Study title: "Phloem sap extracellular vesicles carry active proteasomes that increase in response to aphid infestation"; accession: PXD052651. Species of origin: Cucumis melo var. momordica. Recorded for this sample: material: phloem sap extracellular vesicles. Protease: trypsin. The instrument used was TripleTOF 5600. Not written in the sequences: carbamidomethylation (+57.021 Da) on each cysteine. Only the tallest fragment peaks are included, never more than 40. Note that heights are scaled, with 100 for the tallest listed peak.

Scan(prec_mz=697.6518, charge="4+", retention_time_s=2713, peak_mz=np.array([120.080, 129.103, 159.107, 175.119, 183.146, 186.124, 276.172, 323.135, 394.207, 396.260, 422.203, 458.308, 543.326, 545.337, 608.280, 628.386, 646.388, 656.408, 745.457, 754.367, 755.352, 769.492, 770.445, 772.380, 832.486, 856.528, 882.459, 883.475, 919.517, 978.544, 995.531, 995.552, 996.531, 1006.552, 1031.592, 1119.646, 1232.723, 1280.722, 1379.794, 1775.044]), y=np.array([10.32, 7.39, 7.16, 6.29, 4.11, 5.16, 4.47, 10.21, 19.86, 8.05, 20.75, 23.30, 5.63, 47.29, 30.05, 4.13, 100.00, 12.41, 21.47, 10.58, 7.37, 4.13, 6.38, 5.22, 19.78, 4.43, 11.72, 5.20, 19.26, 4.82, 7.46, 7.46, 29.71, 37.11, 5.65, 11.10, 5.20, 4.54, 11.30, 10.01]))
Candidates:
- QPNVWFKIPLGKFIISSSVTSGIIR	near certain
PTMs: none
Calculated mass: 2786.5847 Da
Matched intensity: 88%
Backbone bonds with an ion: 14 of 24
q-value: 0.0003
Protein match: 17 kDa phloem lectin Lec17-3 (E5676_scaffold726G00230, A0A5D3B9Y6)
What each peak is: {"F immonium": 120.080, "y1": 175.119, "GK internal": 186.124, "FK internal": 276.172, "b3-NH3": 323.135, "PLGK internal": 396.260, "b4-NH3": 422.203, "y4": 458.308, "PLGKF internal": 543.326, "y5": 545.337, "b5-NH3": 608.280, "y6-H2O": 628.386, "y6": 646.388, "PLGKFI internal": 656.408, "y7": 745.457, "b6-H2O": 754.367, "b6-NH3": 755.352, "b6": 772.380, "y8": 832.486, "b7-H2O": 882.459, "y9": 919.517, "b17^2+": 978.544, "b8-H2O": 995.552, "b8-NH3": 996.531, "y10": 1006.552, "y11": 1119.646, "y12": 1232.723, "b11": 1280.722, "y13": 1379.794, "y17": 1775.044}